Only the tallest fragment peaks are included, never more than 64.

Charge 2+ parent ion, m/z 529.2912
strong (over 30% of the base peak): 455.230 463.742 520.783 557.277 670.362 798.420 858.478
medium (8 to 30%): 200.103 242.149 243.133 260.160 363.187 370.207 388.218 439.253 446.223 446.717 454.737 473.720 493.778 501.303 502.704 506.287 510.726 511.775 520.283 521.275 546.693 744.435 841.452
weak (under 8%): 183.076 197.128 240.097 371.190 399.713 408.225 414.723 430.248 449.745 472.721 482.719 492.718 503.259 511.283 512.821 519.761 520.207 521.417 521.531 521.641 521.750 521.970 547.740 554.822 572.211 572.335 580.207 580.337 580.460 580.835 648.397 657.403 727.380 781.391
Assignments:
- 183.076: b2-NH3
- 200.103: b2
- 242.149: y2-H2O
- 243.133: y2-NH3
- 260.160: y2
- 370.207: y3-H2O
- 371.190: y3-NH3
- 388.218: y3
- 399.713: b7^2
- 454.737: b8-H2O^2
- 455.230: b8-NH3^2
- 463.742: b8^2
- 501.303: y4
- 520.283: prec-H2O^2
- 557.277: b5
- 657.403: y5
- 670.362: b6
- 744.435: y6
- 781.391: b7-NH3
- 798.420: b7
- 841.452: y7-NH3
- 858.478: y7
Top hit: AQNSRIQQL, probability 0.99
Formula: C43H76N16O15 | Monoisotopic mass: 1056.5676 Da | Explained intensity: 59% | Bonds covered: 7 of 8 | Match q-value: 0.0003 | From protein: Angiopoietin-related protein 4 (ANGPTL4, Q9BY76) | Position in protein: 111-119 | Protein's organism: Homo sapiens | Order not fixed by the main ion series: A1-Q2

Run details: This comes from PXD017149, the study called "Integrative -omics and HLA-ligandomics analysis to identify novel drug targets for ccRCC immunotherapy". The sample originates from Homo sapiens. Sample conditions: material: tumor tissue; clinical group: clear cell renal cell carcinoma; extract: HLA class I peptides (W6/32 immunoprecipitation). Measurement was carried out with no protease digestion. Fragmentation by CID; spectra measured on LTQ Orbitrap.